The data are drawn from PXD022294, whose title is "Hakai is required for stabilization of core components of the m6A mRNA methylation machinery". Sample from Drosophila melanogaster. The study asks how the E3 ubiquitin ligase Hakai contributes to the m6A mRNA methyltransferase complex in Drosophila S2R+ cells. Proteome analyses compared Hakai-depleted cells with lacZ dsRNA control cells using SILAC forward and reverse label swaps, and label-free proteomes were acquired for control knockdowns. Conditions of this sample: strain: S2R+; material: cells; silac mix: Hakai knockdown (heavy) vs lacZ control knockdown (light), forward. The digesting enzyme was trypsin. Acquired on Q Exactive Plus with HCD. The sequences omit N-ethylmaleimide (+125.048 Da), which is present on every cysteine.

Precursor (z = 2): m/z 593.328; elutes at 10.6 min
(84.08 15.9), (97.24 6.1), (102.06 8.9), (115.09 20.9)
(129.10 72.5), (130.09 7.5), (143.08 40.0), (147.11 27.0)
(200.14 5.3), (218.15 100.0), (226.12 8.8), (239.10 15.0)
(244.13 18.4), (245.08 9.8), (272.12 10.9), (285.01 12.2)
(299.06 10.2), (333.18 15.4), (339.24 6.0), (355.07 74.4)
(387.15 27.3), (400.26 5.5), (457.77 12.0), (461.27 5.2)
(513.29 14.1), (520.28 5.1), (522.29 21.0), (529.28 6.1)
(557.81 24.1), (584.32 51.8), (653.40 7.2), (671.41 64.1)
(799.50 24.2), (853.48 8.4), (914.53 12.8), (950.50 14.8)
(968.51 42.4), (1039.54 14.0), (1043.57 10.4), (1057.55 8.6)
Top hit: AAEDKPLKDAK (99%)
Molecular formula: C51H88N14O18
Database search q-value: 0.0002
Species: Drosophila melanogaster
Order taken from the database: P6-L7
Peak labels:
84.08: immonium K-NH3
102.06: immonium E
115.09: a_2
129.10: y_1-H2O
130.09: y_1-NH3
143.08: b_2
147.11: y_1
200.14: y_2-H2O
218.15: y_2
244.13: a_3
245.08: ED internal
272.12: b_3
333.18: y_3
339.24: KPL internal
387.15: b_4
400.26: y_7++
457.77: y_8++
461.27: y_4
513.29: y_9-H2O++
520.28: b_10++
522.29: y_9++
557.81: y_10++
584.32: precursor-H2O++
653.40: y_6-H2O
671.41: y_6
799.50: y_7
853.48: b_8
914.53: y_8
950.50: b_9-H2O
968.51: b_9
1039.54: b_10
1043.57: y_9